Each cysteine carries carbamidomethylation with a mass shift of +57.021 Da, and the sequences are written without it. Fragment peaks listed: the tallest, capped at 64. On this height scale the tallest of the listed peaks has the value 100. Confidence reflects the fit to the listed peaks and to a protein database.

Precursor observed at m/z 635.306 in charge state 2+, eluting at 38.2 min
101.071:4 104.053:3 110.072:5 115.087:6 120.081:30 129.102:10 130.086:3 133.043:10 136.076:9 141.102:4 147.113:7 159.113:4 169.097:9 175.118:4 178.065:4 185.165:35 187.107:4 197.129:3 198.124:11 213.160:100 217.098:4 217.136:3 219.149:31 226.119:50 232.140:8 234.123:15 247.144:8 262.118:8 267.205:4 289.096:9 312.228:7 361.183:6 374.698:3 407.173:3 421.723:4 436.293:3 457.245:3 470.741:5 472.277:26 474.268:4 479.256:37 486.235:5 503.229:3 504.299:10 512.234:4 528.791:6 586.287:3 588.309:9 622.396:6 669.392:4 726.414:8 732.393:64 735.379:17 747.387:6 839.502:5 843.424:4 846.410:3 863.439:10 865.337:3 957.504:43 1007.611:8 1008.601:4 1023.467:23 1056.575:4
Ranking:
* FVCQFNIEGR, probability 0.99
Mods: only the fixed ones
Chemical formula: C56H84N16O16S
Monoisotopic mass: 1268.5972 Da
Intensity explained: 24%
Cleavages seen: 8 of 9
Precursor neutral mass: 1268.597 Da
Labelled peaks:
101.071 4 imm. Q
104.053 3 ?
110.072 5 ?
115.087 6 ?
120.081 30 imm. F
129.102 10 ?
130.086 3 ?
133.043 10 imm. C(cam)
136.076 9 ?
141.102 4 ?
147.113 7 ?
159.113 4 ?
169.097 9 ?
175.118 4 y1
178.065 4 ?
185.165 35 ?
187.107 4 ?
197.129 3 ?
198.124 11 ?
213.160 100 ?
217.098 4 ?
217.136 3 ?
219.149 31 a2
226.119 50 ?
232.140 8 y2
234.123 15 ?
247.144 8 b2
262.118 8 ?
267.205 4 ?
289.096 9 ?
312.228 7 ?
361.183 6 y3
374.698 3 ?
407.173 3 b3
421.723 4 ?
436.293 3 ?
457.245 3 y4-NH3
470.741 5 ?
472.277 26 ?
474.268 4 y4
479.256 37 ?
486.235 5 ?
503.229 3 y8-H2O++
504.299 10 ?
512.234 4 y8++
528.791 6 ?
586.287 3 ?
588.309 9 y5
622.396 6 ?
669.392 4 ?
726.414 8 ?
732.393 64 ?
735.379 17 y6
747.387 6 ?
839.502 5 ?
843.424 4 ?
846.410 3 y7-NH3
863.439 10 y7
865.337 3 ?
957.504 43 ?
1007.611 8 ?
1008.601 4 ?
1023.467 23 y8
1056.575 4 ?

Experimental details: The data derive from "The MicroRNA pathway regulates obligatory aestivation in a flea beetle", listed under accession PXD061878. Taxonomy: Psylliodes chrysocephalus. Conditions of this sample: material: whole body, adult females (pool of 4). The digest was prepared with trypsin. Mass spectrometer: Q Exactive. Fragmentation method: HCD.